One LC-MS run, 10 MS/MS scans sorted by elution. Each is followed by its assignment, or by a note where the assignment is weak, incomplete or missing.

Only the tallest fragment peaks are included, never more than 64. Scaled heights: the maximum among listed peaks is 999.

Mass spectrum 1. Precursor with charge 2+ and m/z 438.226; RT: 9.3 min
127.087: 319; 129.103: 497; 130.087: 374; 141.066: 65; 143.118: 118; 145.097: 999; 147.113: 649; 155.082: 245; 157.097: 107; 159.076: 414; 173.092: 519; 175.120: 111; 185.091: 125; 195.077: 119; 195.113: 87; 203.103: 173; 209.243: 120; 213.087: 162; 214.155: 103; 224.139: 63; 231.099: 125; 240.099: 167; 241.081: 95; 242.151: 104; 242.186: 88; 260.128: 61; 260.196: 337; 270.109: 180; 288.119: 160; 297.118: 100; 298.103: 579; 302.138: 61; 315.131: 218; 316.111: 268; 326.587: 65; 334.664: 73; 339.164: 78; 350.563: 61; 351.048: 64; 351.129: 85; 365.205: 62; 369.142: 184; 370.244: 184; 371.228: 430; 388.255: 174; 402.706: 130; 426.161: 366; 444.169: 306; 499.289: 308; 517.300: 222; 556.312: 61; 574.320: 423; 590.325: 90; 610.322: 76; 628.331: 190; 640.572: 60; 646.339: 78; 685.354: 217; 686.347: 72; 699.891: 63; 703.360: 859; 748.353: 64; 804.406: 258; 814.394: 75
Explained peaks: 147.113 is y1, 260.196 is y2, 388.255 is y3, 574.320 is y4, 703.360 is y5, 804.406 is y6, 402.706 is y6++, 173.092 is b2, 302.138 is b3, 129.103 is y1-H2O, 130.087 is y1-NH3, 242.186 is y2-H2O, 370.244 is y3-H2O, 371.228 is y3-NH3, 556.312 is y4-H2O, 685.354 is y5-H2O, 155.082 is b2-H2O, 145.097 is a2, 203.103 is internal TE-CO, 213.087 is internal TE-H2O, 214.155 is internal QL-CO, 231.099 is internal TE, 242.151 is internal QL, 288.119 is internal EE(cam)-CO, 297.118 is internal E(cam)Q-H2O, 298.103 is internal EE(cam)-H2O, 315.131 is internal E(cam)Q, 316.111 is internal EE(cam), 426.161 is internal EE(cam)Q-H2O, 444.169 is internal EE(cam)Q
Top hit: ATEE(cam)QLK, 55%; or ATE(cam)EQLK, 20%
Localization is not certain.

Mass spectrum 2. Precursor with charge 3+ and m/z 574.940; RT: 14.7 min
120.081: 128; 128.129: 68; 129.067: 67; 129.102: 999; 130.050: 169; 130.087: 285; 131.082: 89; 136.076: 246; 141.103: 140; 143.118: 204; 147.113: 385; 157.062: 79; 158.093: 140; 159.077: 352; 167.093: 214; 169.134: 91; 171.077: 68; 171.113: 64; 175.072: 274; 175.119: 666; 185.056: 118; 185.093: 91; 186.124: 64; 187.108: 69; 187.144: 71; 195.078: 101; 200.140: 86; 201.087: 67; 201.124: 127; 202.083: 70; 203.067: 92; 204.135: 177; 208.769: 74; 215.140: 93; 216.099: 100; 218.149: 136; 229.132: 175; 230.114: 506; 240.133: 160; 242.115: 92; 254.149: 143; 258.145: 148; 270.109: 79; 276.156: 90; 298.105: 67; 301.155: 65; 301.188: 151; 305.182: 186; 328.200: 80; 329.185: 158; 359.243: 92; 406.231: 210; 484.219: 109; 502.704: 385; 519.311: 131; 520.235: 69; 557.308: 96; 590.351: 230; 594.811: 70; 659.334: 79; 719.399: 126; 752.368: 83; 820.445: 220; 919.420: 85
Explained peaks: 147.113 is y1, 218.149 is y2, 305.182 is y3, 406.231 is y4, 519.311 is y5, 590.351 is y6, 719.399 is y7, 820.445 is y8, 203.067 is b2, 502.704 is b8++, 129.102 is y1-H2O, 130.087 is y1-NH3, 200.140 is y2-H2O, 201.124 is y2-NH3, 752.368 is y13-NH3++, 185.056 is b2-H2O, 175.072 is a2
Top hit: DSQEEE(cam)KTEALTSAK, 20%; or DSQEE(cam)EKTEALTSAK, 20%; or DSQE(cam)EEKTEALTSAK, 20%; or DSQEEEK(cam)TEALTSAK, 5%
Localization is not certain.

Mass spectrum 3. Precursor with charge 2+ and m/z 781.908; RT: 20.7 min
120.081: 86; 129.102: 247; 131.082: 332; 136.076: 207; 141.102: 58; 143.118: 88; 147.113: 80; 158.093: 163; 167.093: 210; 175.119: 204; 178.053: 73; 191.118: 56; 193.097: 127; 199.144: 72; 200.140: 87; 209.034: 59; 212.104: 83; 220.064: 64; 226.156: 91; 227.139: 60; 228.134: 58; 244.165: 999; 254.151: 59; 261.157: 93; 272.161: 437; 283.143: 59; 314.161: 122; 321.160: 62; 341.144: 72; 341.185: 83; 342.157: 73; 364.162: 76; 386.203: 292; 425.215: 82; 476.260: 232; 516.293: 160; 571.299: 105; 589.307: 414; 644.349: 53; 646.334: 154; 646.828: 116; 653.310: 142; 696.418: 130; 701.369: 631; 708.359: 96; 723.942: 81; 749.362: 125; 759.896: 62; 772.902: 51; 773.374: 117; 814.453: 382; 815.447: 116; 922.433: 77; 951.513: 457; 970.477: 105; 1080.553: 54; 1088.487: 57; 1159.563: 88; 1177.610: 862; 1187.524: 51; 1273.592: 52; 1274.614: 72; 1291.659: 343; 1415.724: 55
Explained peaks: 175.119 is y1, 516.293 is y5, 644.349 is y6, 701.369 is y7, 814.453 is y8, 951.513 is y9, 476.260 is y9++, 1080.553 is y10, 1177.610 is y11, 589.307 is y11++, 1291.659 is y12, 646.334 is y12++, 272.161 is b2, 386.203 is b3, 749.362 is b6, 158.093 is y1-NH3, 1274.614 is y12-NH3, 254.151 is b2-H2O, 131.082 is a1, 244.165 is a2, 772.902 is parent-H2O++, 200.140 is internal LN-CO, 212.104 is internal NP, 228.134 is internal LN, 341.144 is internal NPE, 364.162 is internal PEH
Top hit: (cam)-TLNPEHLGQGGVQR, 55%

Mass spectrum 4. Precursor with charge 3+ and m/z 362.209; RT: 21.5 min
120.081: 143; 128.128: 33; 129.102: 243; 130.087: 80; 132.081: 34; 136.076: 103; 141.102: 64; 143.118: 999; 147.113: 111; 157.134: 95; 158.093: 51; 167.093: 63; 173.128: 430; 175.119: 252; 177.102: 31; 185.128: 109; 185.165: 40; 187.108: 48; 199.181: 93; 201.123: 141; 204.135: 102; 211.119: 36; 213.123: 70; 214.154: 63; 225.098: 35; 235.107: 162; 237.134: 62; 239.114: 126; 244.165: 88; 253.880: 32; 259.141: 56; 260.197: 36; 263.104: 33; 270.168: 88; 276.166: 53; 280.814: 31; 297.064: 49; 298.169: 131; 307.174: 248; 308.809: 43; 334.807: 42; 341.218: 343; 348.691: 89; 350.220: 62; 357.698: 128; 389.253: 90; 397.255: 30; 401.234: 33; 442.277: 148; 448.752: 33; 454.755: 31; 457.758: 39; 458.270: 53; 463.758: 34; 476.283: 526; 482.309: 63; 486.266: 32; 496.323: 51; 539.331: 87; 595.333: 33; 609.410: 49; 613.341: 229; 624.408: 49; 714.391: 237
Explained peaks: 175.119 is y1, 276.166 is y2, 389.253 is y3, 476.283 is y4, 613.341 is y5, 307.174 is y5++, 714.391 is y6, 357.698 is y6++, 457.758 is y8++, 348.691 is b6++, 158.093 is y1-NH3, 259.141 is y2-NH3, 458.270 is y4-H2O, 595.333 is y5-H2O, 298.169 is y5-H2O++, 448.752 is y8-H2O++, 143.118 is a1, 173.128 is internal SL-CO, 201.123 is internal SL, 211.119 is internal TH-CO, 225.098 is internal HS, 239.114 is internal TH
Top hit: (cam)-ISLTHSLTR, 60%

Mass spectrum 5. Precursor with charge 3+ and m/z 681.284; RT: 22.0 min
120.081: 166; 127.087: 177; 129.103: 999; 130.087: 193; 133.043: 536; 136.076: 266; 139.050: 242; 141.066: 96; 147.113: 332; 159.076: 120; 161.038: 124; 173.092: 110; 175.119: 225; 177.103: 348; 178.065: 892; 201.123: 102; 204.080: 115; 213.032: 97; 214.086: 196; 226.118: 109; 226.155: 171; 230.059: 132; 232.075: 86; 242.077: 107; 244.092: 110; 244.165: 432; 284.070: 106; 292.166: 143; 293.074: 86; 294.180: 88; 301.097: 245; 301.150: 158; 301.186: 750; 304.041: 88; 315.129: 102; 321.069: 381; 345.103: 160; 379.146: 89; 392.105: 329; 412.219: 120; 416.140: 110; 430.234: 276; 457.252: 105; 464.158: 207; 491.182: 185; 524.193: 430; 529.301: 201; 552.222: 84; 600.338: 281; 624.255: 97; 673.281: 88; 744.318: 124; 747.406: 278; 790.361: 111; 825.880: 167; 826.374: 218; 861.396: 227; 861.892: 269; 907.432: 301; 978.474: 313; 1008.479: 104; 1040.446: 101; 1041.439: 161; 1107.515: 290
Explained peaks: 147.113 is y1, 244.165 is y2, 301.186 is y3, 430.234 is y4, 529.301 is y5, 600.338 is y6, 747.406 is y7, 907.432 is y8, 978.474 is y9, 1107.515 is y10, 790.361 is y13++, 825.880 is y14++, 861.396 is y15++, 321.069 is b2, 392.105 is b3, 129.103 is y1-H2O, 130.087 is y1-NH3, 226.155 is y2-H2O, 412.219 is y4-H2O, 133.043 is a1, 293.074 is a2, 204.080 is internal C(cam)A-CO, 232.075 is internal C(cam)A, 379.146 is internal AC(cam)F, 120.081 is imm F, 826.374 is y14++ isotope, 861.892 is y15++ isotope
Top hit: C(cam)C(cam)AADDK(glut)EAC(cam)FAVEGPK, 45%

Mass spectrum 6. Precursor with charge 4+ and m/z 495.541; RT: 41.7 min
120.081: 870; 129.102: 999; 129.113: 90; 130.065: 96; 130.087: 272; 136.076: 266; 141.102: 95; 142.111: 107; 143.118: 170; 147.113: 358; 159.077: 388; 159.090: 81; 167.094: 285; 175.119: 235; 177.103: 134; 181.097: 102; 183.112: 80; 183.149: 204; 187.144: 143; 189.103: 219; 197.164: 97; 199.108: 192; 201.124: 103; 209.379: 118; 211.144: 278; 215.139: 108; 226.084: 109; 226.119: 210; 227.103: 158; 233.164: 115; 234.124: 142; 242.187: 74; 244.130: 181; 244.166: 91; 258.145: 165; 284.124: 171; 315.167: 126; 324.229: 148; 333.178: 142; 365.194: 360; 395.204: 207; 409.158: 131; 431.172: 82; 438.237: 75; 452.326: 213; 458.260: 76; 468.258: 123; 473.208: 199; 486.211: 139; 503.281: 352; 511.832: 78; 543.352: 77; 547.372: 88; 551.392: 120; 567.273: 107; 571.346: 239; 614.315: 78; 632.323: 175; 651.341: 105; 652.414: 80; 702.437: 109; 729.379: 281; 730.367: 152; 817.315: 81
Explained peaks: 147.113 is y1, 333.178 is y2, 167.094 is y2++, 503.281 is y4, 632.323 is y5, 729.379 is y6, 365.194 is y6++, 244.130 is b2, 458.260 is b4, 571.346 is b5, 511.832 is b9++, 129.102 is y1-H2O, 130.087 is y1-NH3, 315.167 is y2-H2O, 614.315 is y5-H2O, 226.119 is b2-H2O, 227.103 is b2-NH3, 543.352 is a5, 284.124 is internal PEG, 324.229 is internal PLL, 452.326 is internal IIKP
Top hit: KDTIIKPLLVEPEGLE(cam)K, 90%
PTMs: carbamidomethylation on E16
Intensity explained: 43%

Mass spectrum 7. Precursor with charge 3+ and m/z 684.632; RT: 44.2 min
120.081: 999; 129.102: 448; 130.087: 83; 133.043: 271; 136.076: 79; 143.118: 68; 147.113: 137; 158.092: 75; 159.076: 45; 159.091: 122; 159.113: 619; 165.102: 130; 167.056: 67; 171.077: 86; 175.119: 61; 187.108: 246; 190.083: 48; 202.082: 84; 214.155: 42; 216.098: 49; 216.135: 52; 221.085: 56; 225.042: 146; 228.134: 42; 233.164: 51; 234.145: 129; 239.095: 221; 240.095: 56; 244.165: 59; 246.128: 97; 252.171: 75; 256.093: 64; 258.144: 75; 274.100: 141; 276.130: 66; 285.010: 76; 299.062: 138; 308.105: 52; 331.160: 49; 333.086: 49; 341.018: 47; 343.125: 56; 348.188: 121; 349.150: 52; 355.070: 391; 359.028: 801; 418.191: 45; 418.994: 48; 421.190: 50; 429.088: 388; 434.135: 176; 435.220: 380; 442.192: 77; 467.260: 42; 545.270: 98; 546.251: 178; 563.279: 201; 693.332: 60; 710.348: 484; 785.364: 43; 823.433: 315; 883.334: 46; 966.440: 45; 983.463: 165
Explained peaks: 147.113 is y1, 234.145 is y2, 348.188 is y3, 435.220 is y4, 563.279 is y5, 710.348 is y6, 823.433 is y7, 983.463 is y8, 187.108 is b2, 129.102 is y1-H2O, 130.087 is y1-NH3, 216.135 is y2-H2O, 331.160 is y3-NH3, 418.191 is y4-NH3, 545.270 is y5-H2O, 546.251 is y5-NH3, 966.440 is y8-NH3, 442.192 is b4-H2O, 159.113 is a2, 202.082 is internal SN, 216.098 is internal QS, 308.105 is internal FC(cam), 333.086 is internal D(cam)C(cam), 349.150 is internal SNF, 421.190 is internal FC(cam)L, 434.135 is internal TD(cam)C(cam), 120.081 is imm F, 133.043 is imm C(cam)
Top hit: SVTD(cam)C(cam)TSNFC(cam)LFQSNSK, 65%; or (cam)-SVTDC(cam)TSNFC(cam)LFQSNSK, 5%
Localization is not certain.

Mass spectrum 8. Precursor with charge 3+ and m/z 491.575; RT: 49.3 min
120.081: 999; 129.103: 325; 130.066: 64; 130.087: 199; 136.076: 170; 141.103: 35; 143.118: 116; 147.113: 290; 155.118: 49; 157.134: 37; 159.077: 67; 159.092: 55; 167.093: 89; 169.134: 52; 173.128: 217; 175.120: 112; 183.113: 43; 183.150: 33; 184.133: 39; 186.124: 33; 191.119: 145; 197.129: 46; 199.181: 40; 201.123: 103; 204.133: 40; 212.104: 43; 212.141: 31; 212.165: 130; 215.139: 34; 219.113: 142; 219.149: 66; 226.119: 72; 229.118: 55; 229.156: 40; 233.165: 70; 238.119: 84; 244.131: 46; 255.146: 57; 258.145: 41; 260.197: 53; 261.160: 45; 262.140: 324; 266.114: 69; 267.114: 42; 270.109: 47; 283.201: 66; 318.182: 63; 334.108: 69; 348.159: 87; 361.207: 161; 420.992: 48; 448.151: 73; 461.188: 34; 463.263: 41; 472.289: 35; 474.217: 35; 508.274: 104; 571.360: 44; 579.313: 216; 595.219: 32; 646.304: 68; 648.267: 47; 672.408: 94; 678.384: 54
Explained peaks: 147.113 is y1, 262.140 is y2, 361.207 is y3, 508.274 is y4, 579.313 is y5, 678.384 is y6, 201.123 is b2, 348.159 is b3, 648.267 is b5, 129.103 is y1-H2O, 130.087 is y1-NH3, 244.131 is y2-H2O, 183.113 is b2-H2O, 173.128 is a2, 191.119 is internal AF-CO, 219.113 is internal AF, 318.182 is internal FVA, 334.108 is internal M(ox)E(cam), 448.151 is internal M(ox)E(cam)N, 595.219 is internal M(ox)E(cam)NF, 120.081 is imm F
Top hit: TVM(ox)E(cam)NFVAFVDK, 55%; or (cam)-TVM(ox)ENFVAFVDK, 20%
Localization is not certain.

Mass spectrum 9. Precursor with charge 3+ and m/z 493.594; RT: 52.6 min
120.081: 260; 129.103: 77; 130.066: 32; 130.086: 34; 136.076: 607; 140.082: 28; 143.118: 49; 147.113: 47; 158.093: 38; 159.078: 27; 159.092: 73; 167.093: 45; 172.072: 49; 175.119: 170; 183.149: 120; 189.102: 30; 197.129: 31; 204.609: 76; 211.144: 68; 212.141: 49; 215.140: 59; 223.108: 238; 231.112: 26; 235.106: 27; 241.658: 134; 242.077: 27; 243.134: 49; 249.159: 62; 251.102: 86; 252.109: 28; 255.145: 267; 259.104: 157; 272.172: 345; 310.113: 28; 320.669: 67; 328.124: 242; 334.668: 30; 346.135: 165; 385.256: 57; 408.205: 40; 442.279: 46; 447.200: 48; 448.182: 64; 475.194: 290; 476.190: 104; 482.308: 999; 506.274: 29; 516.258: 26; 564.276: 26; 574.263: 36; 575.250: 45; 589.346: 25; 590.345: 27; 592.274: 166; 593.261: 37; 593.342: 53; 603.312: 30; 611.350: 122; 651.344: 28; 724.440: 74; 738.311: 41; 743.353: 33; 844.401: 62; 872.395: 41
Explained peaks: 175.119 is y1, 272.172 is y2, 385.256 is y3, 482.308 is y4, 241.658 is y4++, 611.350 is y5, 724.440 is y6, 259.104 is b2, 346.135 is b3, 592.274 is b5, 158.093 is y1-NH3, 255.145 is y2-NH3, 593.342 is y5-H2O, 242.077 is b2-NH3, 328.124 is b3-H2O, 475.194 is b4-H2O, 574.263 is b5-H2O, 575.250 is b5-NH3, 738.311 is b6-NH3, 231.112 is a2, 564.276 is a5, 183.149 is internal PL-CO, 211.144 is internal PL, 215.140 is internal LE-CO, 235.106 is internal SF, 243.134 is internal LE, 120.081 is imm F, 136.076 is imm Y
Top hit: (cam)-SNSFVYLEPLPR, 70%

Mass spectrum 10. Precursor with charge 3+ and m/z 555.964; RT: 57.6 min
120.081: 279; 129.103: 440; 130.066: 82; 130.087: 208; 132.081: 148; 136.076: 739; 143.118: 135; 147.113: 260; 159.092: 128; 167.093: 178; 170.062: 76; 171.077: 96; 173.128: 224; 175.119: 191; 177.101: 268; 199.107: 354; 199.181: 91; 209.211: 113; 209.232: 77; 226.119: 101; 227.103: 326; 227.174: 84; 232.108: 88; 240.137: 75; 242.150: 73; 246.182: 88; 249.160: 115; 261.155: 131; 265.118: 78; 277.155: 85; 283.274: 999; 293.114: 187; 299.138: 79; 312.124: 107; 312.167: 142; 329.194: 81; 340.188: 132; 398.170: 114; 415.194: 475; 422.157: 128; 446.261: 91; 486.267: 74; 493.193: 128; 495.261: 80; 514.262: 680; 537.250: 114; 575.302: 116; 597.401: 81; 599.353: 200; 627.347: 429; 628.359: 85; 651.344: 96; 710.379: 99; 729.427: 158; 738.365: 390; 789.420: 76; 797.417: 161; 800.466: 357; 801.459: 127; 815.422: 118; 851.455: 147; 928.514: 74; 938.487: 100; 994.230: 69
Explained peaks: 147.113 is y1, 246.182 is y2, 446.261 is y4, 575.302 is y5, 738.365 is y6, 851.455 is y7, 938.487 is y8, 415.194 is b3, 514.262 is b4, 627.347 is b5, 815.422 is b7, 928.514 is b8, 129.103 is y1-H2O, 130.087 is y1-NH3, 398.170 is b3-NH3, 710.379 is b6-H2O, 797.417 is b7-H2O, 486.267 is a4, 599.353 is a5, 422.157 is internal YEE, 493.193 is internal YEEA, 136.076 is imm Y
Top hit: (fo)-RTEVLTSLYEEAVK, 85%
PTMs: formylation on the N-terminus
Intensity explained: 44%

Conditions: This one is from Megalocytivirus sp. Genome sequencing and label-free proteomics of a megalocytivirus strain isolated from large yellow croaker, aimed at cataloguing the viral proteins. One run analyses the supernatant of virus-infected MFF-1 cells and one analyses sucrose-gradient purified virions. Recorded for this sample: strain: FD201807; material: supernatant of virus-infected cells; genome: OQ475017. Proteins were digested with trypsin. Which instrument and fragmentation? Q Exactive HF and HCD.